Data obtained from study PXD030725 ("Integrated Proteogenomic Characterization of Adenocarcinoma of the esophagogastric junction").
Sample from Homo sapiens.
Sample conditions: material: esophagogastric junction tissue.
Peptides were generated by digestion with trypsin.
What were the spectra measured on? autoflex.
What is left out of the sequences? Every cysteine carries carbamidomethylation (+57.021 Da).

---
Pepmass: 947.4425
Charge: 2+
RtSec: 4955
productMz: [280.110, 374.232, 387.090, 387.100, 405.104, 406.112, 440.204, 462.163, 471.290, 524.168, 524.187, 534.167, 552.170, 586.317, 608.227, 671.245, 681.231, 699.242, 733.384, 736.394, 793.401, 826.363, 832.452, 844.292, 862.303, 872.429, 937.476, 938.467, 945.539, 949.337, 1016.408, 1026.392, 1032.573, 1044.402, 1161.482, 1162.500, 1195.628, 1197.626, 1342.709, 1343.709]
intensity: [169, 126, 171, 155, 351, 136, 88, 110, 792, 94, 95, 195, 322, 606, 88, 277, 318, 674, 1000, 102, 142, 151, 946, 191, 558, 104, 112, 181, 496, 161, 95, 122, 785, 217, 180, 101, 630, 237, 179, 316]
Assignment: EDCFFYSLVFDPVQK, probability 0.99
Monoisotopic mass: 1892.8655 Da
Precursor error: +2.6 ppm
Share of listed intensity explained: 77%
Backbone bonds with an ion: 9 of 14
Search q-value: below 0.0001
Protein match: Metastasis-associated protein MTA2 (MTA2, O94776)
Species: Homo sapiens
Stretches of unproven order: E1-C3, P12-K15
Identified fragments:
- b3-H2O+, 387.100
- b3+, 405.104
- y4+, 471.290
- b4-H2O+, 534.167
- b4+, 552.170
- y5+, 586.317
- a5+, 671.245
- b5-H2O+, 681.231
- b5+, 699.242
- y6+, 733.384
- y7+, 832.452
- b6-H2O+, 844.292
- b6+, 862.303
- y8+, 945.539
- b7+, 949.337
- y9+, 1032.573
- b8-H2O+, 1044.402
- b9+, 1161.482
- y10+, 1195.628
- y11+, 1342.709